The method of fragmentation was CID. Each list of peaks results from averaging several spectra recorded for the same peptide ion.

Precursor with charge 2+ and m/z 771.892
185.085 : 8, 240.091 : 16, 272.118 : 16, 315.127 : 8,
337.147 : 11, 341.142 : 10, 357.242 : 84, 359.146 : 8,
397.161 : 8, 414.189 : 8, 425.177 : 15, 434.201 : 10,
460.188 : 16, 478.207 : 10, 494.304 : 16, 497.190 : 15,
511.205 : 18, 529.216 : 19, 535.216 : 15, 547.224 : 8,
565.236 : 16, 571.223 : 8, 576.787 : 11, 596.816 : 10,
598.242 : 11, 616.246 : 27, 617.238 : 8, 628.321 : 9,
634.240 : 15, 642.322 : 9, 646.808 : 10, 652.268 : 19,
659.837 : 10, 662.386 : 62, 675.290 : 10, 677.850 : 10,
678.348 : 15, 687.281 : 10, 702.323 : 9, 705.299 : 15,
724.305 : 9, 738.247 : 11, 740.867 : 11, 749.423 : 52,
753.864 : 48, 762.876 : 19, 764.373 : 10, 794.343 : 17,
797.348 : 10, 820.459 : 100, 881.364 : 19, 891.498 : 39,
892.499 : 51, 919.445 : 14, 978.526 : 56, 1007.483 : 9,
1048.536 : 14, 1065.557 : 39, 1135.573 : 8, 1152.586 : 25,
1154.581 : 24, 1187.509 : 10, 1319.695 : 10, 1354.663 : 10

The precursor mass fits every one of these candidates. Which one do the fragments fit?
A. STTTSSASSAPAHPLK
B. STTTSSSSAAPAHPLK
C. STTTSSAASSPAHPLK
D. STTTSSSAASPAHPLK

D. The counts of b and y ions that match are 14 for A, 15 for B, 15 for C and 17 for D.

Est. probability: 99%
Assigned peaks: y3 +PLK at 357.242, y4 +H at 494.304, y6 +PA at 662.386, y7 +S at 749.423, y8 +A at 820.459, y9 +A at 891.498, y10 +S at 978.526, y11 +S at 1065.557, y12 +S at 1152.586, y12++ at 576.787, y14 +TT at 1354.663, y14++ at 677.850, b5 at 478.207, b6 +S at 565.236, b7 +S at 652.268, b9 +AA at 794.343, b10 +S at 881.364, y11-NH3 at 1048.536, y12-NH3 at 1135.573, b3-H2O at 272.118, b5-H2O at 460.188, b6-H2O at 547.224, b8-H2O at 705.299, parent-H2O++ at 762.876, y14++ M+1 at 678.348